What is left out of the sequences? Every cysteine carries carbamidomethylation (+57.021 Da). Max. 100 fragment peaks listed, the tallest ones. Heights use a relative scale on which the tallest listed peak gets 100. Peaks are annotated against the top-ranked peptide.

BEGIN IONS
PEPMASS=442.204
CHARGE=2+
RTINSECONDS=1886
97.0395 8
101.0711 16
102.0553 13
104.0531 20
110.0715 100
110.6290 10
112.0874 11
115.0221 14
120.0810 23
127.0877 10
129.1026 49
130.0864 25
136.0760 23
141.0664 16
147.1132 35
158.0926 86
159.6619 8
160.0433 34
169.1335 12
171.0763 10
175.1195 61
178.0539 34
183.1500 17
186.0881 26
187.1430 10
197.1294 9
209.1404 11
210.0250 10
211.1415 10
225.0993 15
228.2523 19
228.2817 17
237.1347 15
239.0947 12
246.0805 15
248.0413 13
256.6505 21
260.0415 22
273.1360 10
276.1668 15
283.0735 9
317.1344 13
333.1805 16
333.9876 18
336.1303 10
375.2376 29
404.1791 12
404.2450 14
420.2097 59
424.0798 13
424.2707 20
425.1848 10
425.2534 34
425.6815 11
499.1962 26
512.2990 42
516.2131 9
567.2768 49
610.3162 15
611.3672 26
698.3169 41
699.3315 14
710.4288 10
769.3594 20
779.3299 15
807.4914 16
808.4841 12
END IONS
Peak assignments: 147.1132: y1+ +K, 333.1805: y3+ +GE, 420.2097: y4+ +S, 567.2768: y5+ +F, 698.3169: y6+ +M, 769.3594: y7+ +A, 186.0881: b2+ +NA, 129.1026: y1-H2O+, 130.0864: y1-NH3+, 158.0926: a2+, 102.0553: immonium E, 104.0531: immonium M, 120.0810: immonium F
Shortlist:
- NAMFSGEK (99%)
Formula: C37H58N10O13S | Theoretical neutral mass: 882.3906 Da | Intensity explained: 32% | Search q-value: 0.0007 | Neutral mass: 882.393 Da | Order not shown by the fragments: G6-E7

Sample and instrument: The sample was sourced from Temnothorax nylanderi. Enzymatic digestion was performed using trypsin. Spectra were recorded on Q Exactive HF using HCD fragmentation.